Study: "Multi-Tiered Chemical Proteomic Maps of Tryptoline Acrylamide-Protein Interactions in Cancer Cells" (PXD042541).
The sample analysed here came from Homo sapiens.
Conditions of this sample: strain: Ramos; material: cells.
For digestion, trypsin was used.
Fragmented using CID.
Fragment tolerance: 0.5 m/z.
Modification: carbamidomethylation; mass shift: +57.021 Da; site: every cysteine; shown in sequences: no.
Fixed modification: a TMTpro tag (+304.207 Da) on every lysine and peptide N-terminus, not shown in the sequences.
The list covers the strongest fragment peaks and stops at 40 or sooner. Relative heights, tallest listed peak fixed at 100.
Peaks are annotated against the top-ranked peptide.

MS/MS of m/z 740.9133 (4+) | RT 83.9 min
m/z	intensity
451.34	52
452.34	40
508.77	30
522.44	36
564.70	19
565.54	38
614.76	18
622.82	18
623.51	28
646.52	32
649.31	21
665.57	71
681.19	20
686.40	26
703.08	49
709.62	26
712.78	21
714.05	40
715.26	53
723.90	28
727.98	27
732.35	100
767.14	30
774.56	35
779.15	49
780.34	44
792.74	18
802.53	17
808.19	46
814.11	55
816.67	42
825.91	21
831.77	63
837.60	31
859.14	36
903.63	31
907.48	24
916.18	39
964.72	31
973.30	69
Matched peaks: y1 +K = 451.34, y2 +A = 522.44, y3 +T = 623.51, y10^2 = 665.57, y11^2 +V = 715.26, y12^2 +Q = 779.15, y13^2 +C = 859.14, y14^2 +N = 916.18, y15^2 +N = 973.30, y15^3 = 649.31, b3 +EVI = 646.52, b4 +Q = 774.56, b5 +E = 903.63, b10^2 = 767.14, b11^2 +V = 816.67
Putative IDs:
1. EVIQELNNCQVTVAHINATAK	0.99
Calculated monoisotopic mass: 2959.6046 Da
Intensity explained: 42%
Bonds covered: 12 of 20
Protein's organism: Homo sapiens
Residues whose order the peaks leave open: E1-I3, T12-A18